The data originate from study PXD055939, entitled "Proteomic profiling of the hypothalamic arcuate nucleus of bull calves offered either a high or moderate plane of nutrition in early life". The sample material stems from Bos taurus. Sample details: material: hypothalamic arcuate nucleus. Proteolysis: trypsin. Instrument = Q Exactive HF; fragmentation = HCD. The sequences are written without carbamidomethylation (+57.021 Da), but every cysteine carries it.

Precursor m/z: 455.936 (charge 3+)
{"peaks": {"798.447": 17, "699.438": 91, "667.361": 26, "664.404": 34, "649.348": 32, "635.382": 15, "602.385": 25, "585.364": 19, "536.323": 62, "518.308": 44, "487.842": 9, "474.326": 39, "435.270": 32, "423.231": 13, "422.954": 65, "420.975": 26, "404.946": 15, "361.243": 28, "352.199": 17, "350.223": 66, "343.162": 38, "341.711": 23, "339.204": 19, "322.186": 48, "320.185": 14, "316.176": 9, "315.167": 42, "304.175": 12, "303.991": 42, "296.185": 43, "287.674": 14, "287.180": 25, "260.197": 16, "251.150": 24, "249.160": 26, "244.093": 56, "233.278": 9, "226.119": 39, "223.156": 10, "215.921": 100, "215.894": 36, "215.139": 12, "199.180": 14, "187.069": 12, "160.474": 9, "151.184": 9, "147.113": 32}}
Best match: AIHLTMPQLTLK - 99%
PTMs: none
Calculated mass: 1364.7850 Da
Share of listed intensity explained: 51%
Backbone bonds with an ion: 9 of 11
Peak assignments:
147.113 → y1
215.139 → int LT
223.156 → int IH-CO
226.119 → int PQ
251.150 → int IH
260.197 → y2
304.175 → b3-H2O
322.186 → b3
339.204 → int PQL
341.711 → y6-NH3++
350.223 → y6++
352.199 → int HLT
361.243 → y3
435.270 → b4
474.326 → y4
518.308 → b5-H2O
536.323 → b5
585.364 → y5-NH3
602.385 → y5
649.348 → b6-H2O
667.361 → b6
699.438 → y6